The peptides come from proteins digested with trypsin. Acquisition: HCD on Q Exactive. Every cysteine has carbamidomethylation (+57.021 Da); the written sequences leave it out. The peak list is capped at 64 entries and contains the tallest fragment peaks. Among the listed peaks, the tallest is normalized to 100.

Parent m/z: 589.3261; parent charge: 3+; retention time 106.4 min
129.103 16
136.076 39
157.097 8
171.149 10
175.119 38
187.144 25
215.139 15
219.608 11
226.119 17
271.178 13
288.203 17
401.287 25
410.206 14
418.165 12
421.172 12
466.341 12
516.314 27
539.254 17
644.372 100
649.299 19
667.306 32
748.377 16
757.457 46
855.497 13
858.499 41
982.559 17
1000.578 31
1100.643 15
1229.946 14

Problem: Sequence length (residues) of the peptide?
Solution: A total of 15 residues.

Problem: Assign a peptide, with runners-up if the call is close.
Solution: QEYFVVAATLQDIIR (99%)

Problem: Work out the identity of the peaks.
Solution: Y immonium = 136.076; y1 = 175.119; int TL-CO = 187.144; int TL = 215.139; y2-NH3 = 271.178; y2 = 288.203; y3 = 401.287; int YFV = 410.206; b3 = 421.172; y4 = 516.314; y5 = 644.372; b5-H2O = 649.299; b5 = 667.306; y6 = 757.457; y7 = 858.499; y9-H2O = 982.559; y9 = 1000.578

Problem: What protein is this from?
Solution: Glycogen phosphorylase, muscle form (Pygm, Q9WUB3), residues 296 to 310 (shared; other genes: 2).